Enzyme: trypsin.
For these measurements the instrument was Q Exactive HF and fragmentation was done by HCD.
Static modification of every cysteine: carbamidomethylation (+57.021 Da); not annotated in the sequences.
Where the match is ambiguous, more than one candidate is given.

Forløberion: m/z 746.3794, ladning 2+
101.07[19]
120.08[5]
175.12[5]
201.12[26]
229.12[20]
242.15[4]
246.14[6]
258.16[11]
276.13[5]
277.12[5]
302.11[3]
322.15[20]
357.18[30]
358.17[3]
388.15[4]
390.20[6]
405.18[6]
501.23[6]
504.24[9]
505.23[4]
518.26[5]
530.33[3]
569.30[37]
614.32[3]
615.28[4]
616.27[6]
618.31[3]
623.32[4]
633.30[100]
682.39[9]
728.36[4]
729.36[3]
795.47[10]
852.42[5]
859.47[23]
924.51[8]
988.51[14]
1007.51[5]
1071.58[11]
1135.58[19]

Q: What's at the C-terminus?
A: Arginine (R).

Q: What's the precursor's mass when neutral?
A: It is 1490.744 Da, since (m/z − 1.00728) × 2 gives that value.

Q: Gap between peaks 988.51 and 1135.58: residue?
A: The step is 147.07; phenylalanine (F) has residue mass 147.07 and matches it.

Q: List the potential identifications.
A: DLQFELIPVDM[Oxidation]R
Confidence: almost certain

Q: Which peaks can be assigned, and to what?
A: {"imm Q": 101.07, "imm F": 120.08, "y1": 175.12, "a2": 201.12, "b2": 229.12, "int LQ": 242.15, "y2-CH4SO": 258.16, "int QF": 276.13, "int FE": 277.12, "y2": 322.15, "b3": 357.18, "int FEL": 390.20, "int QFE": 405.18, "b4": 504.24, "int LQFE": 518.26, "y5-CH4SO": 569.30, "b5-H2O": 615.28, "b5-NH3": 616.27, "y10-H2O²⁺": 623.32, "y5": 633.30, "y6-CH4SO": 682.39, "b6-H2O": 728.36, "y7-CH4SO": 795.47, "y8-CH4SO": 924.51, "y8": 988.51, "y9-CH4SO": 1071.58, "y9": 1135.58}

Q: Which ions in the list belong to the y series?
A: y1, y2, y5, y8 and y9.